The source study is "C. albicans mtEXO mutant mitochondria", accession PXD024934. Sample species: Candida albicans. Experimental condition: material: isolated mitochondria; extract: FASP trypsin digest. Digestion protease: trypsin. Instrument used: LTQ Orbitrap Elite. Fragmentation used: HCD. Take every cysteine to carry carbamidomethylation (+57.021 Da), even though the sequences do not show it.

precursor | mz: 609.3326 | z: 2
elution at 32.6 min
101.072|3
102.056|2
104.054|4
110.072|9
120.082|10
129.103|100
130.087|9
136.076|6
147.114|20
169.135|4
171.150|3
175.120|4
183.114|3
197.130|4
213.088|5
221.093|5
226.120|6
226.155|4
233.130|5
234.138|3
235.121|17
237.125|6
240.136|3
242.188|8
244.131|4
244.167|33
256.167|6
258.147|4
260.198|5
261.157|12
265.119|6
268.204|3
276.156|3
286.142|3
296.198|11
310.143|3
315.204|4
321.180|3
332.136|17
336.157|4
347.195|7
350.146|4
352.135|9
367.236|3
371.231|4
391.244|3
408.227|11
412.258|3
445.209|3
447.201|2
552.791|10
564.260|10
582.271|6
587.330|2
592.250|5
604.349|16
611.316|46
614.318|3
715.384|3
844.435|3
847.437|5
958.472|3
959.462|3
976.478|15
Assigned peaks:
102.06 Imm-E
120.08 Imm-F
129.10 y(1)-H2O
130.09 y(1)-NH3
147.11 y(1)
242.19 b(2)
244.13 y(2)-NH3
261.16 y(2)
371.23 b(3)
408.23 y(3)
552.79 y(9)++
604.35 y(5)
614.32 b(5)
715.38 y(6)-H2O
847.44 y(7)
958.47 y(8)-H2O
959.46 y(8)-NH3
976.48 y(8)
Ranked matches:
1) LKENEPVFNK (99%)
Mods: none | Chemical formula: C55H88N14O17 | Calculated monoisotopic mass: 1216.6452 Da | Intensity explained: 43% | Cleavages seen: 7 of 9 | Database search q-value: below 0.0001 | Measured neutral mass: 1216.651 Da | Order not shown by the fragments: N4-E5, P6-V7